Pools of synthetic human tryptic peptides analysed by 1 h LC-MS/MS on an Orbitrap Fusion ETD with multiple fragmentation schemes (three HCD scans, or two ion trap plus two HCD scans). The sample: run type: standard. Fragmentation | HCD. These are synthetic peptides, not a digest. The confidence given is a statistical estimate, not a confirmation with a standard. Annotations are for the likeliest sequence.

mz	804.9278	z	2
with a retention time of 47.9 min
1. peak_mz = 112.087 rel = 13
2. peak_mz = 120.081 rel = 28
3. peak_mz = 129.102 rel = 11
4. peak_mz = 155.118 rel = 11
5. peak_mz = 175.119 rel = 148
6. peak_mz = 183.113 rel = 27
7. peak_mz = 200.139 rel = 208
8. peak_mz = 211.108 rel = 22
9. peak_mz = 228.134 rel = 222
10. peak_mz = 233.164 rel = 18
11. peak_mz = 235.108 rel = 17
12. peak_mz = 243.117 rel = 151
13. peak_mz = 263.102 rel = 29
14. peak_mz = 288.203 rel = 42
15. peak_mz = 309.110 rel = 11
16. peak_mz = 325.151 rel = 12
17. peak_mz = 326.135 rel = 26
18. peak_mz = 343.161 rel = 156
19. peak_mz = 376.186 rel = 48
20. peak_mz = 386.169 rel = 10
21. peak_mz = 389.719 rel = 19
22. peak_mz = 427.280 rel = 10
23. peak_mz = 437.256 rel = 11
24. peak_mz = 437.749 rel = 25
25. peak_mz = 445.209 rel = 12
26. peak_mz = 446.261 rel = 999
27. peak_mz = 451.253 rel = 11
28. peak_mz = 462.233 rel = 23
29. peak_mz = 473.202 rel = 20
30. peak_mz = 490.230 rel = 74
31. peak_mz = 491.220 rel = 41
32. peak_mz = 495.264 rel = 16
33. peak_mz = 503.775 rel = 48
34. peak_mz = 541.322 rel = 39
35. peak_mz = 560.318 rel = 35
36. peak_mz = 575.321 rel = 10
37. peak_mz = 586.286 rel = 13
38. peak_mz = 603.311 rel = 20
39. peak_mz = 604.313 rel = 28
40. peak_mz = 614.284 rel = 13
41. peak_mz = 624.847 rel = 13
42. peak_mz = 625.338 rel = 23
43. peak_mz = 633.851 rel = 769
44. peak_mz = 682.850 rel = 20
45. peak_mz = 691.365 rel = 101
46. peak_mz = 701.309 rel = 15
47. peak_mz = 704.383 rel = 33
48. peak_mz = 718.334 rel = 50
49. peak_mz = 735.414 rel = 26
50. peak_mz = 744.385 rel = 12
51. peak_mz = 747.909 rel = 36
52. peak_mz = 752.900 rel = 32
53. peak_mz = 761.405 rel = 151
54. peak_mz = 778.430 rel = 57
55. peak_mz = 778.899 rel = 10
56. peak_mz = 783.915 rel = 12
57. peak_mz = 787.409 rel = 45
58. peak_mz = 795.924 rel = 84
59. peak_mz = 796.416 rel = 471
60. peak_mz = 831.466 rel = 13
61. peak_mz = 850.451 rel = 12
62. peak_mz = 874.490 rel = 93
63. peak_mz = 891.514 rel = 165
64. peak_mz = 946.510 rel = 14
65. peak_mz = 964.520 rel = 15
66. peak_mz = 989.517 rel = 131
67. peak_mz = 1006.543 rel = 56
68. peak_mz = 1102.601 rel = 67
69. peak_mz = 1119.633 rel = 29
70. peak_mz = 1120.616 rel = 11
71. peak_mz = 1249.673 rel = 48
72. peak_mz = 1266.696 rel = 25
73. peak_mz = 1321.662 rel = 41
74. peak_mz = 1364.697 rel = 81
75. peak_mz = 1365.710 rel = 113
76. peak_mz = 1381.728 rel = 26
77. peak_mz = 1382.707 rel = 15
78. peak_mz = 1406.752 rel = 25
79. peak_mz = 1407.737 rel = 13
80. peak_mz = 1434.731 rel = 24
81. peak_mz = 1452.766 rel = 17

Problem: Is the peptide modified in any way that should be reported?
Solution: The answer is no.

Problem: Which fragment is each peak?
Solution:
175.12  y1+
288.20  y2+
778.43  y6+
389.72  y6++
891.51  y7+
446.26  y7++
1006.54  y8+
503.78  y8++
1119.63  y9+
560.32  y9++
1266.70  y10+
633.85  y10++
1381.73  y11+
691.37  y11++
747.91  y12++
228.13  b2+
343.16  b3+
490.23  b4+
603.31  b5+
718.33  b6+
1321.66  b11+
1434.73  b12+
427.28  y3-NH3+
541.32  y4-NH3+
704.38  y5-NH3+
761.41  y6-NH3+
874.49  y7-NH3+
437.75  y7-NH3++
989.52  y8-NH3+
495.26  y8-NH3++
1102.60  y9-NH3+
1249.67  y10-NH3+
624.85  y10-H2O++
625.34  y10-NH3++
1364.70  y11-NH3+
682.85  y11-NH3++
211.11  b2-NH3+
325.15  b3-H2O+
326.14  b3-NH3+
473.20  b4-NH3+
586.29  b5-NH3+
701.31  b6-NH3+
200.14  a2+
462.23  a4+
575.32  a5+
1406.75  a12+
795.92  prec-H2O++
796.42  prec-NH3++
235.11  internal-DF-CO
263.10  internal-DF
376.19  internal-LDF
112.09  immonium R-NH3
120.08  immonium F
1365.71  y11-NH3+ iso1

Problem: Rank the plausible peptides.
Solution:
#1 NLDFLDLGYNRLR (99%)